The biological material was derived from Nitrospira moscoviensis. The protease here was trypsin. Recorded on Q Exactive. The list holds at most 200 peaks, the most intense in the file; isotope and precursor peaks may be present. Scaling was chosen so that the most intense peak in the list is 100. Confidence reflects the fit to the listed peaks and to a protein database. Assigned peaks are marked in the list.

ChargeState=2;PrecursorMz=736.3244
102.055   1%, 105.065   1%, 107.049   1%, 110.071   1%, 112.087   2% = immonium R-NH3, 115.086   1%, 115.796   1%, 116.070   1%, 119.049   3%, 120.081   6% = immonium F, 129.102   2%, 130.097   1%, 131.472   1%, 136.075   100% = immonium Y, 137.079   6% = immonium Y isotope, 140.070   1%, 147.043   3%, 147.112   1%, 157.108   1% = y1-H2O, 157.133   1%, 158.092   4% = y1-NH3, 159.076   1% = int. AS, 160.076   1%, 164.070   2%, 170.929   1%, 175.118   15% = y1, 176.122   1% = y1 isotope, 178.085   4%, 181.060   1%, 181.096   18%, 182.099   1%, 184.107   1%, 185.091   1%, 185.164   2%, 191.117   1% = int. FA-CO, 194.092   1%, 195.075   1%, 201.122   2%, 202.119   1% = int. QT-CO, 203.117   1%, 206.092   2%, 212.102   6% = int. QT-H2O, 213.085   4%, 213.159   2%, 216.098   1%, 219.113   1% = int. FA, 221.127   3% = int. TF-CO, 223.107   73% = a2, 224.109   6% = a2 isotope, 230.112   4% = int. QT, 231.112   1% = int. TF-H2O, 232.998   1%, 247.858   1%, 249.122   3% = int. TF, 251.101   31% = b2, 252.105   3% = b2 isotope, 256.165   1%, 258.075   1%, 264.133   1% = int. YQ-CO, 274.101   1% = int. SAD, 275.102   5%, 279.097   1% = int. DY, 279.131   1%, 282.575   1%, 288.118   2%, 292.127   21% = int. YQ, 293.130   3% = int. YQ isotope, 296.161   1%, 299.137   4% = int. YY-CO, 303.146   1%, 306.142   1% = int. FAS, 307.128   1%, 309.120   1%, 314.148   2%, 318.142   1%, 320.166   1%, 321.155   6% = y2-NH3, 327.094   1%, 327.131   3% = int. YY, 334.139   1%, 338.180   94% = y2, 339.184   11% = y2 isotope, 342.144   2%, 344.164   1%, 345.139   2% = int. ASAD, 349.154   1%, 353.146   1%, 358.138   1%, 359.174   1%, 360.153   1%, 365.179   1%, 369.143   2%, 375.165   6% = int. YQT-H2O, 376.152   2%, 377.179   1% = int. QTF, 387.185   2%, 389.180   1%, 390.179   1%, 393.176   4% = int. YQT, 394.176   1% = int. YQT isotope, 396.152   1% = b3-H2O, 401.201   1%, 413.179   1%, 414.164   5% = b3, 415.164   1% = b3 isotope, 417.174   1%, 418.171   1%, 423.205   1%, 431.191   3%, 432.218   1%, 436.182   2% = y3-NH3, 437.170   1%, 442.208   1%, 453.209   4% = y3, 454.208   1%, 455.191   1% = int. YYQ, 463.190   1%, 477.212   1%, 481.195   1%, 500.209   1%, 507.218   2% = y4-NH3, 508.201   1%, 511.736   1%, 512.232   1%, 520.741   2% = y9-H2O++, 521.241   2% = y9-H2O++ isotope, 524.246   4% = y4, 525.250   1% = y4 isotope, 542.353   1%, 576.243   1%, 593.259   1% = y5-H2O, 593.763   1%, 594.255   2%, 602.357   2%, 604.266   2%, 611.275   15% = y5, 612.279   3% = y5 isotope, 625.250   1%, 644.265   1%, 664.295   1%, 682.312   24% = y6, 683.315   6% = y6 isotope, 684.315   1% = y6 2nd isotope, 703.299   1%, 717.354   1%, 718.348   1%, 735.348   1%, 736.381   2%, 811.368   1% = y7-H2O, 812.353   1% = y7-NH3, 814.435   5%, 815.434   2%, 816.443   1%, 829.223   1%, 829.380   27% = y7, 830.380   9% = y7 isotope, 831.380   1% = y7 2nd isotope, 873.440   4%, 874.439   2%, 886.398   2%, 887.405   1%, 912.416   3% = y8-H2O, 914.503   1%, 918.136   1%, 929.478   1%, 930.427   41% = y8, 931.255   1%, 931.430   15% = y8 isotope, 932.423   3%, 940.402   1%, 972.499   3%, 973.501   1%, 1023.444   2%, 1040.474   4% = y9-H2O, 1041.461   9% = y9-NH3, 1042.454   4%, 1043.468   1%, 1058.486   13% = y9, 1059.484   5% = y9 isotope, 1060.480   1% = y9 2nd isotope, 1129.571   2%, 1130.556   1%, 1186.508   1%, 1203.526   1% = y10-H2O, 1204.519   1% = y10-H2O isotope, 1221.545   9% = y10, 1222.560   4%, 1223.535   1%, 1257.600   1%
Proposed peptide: SYYQTFASADYR
Confidence: 99%
Modifications: none
Chemical formula: C67H90N16O22
Calculated mass: 1470.6416 Da
Share of listed intensity explained: 78%
Backbone bonds with an ion: 10 of 11
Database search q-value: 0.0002
Protein's organism: Nitrospira moscoviensis
Measured neutral mass: 1470.634 Da